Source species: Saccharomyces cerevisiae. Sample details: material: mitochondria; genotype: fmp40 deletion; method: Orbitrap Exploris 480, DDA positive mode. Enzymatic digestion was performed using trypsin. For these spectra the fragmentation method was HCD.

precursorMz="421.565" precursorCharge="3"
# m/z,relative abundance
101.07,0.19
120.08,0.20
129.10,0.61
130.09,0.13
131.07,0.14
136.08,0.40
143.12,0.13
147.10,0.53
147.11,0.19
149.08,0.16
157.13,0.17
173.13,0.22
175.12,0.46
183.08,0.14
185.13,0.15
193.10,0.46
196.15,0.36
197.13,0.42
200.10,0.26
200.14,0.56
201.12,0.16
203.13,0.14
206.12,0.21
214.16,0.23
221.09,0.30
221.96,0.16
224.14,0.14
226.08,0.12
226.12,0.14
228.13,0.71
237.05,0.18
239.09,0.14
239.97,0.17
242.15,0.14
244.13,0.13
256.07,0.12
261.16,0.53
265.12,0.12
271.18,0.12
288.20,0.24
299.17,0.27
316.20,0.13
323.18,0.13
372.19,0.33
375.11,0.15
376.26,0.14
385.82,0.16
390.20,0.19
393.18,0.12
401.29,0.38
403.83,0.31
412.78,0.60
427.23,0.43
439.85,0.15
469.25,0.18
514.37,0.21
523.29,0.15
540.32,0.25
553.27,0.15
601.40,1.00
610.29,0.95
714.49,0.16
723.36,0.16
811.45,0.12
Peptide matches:
- NLAQLLGYENK (confident, 99%)
Modified residues: none
Bonds covered: 9 of 10
Taxon: Saccharomyces cerevisiae
Peak identities: 101.07 Imm-Q; 129.10 y1-H2O; 130.09 y1-NH3; 136.08 Imm-Y; 147.11 y1; 200.14 a2; 228.13 b2; 244.13 y2-NH3; 261.16 y2; 271.18 a3; 299.17 b3; 372.19 y3-H2O; 390.20 y3; 427.23 b4; 523.29 b5-NH3; 540.32 b5; 553.27 y4; 610.29 y5; 723.36 y6